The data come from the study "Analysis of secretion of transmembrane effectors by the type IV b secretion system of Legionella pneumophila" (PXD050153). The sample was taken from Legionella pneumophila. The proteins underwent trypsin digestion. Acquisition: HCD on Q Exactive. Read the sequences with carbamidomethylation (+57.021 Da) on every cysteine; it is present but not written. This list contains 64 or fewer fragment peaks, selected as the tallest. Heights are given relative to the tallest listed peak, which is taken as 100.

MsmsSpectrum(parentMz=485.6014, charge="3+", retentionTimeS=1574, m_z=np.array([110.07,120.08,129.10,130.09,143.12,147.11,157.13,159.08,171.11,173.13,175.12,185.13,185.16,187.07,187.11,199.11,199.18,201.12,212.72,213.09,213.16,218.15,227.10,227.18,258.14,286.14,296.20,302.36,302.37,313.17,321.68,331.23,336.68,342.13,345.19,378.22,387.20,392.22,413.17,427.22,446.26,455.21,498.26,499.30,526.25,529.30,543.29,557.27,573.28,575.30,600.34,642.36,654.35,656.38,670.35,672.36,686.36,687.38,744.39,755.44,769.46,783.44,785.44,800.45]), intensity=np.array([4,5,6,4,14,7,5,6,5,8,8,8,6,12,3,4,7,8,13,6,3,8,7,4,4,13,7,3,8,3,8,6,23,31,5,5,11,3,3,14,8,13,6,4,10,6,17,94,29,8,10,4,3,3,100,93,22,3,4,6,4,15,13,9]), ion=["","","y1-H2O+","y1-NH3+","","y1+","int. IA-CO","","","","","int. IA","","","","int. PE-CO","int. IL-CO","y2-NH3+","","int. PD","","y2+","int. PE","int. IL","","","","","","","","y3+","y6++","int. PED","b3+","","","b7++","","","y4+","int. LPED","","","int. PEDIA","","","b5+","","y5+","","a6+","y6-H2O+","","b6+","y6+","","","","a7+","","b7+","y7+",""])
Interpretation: STRPDILPEDIAK (prob. 0.99)
Formula: C63H107N17O22; Error: +3.2 ppm; Measured neutral mass: 1453.782 Da; Order not shown by the fragments: S1-R3, P4-D5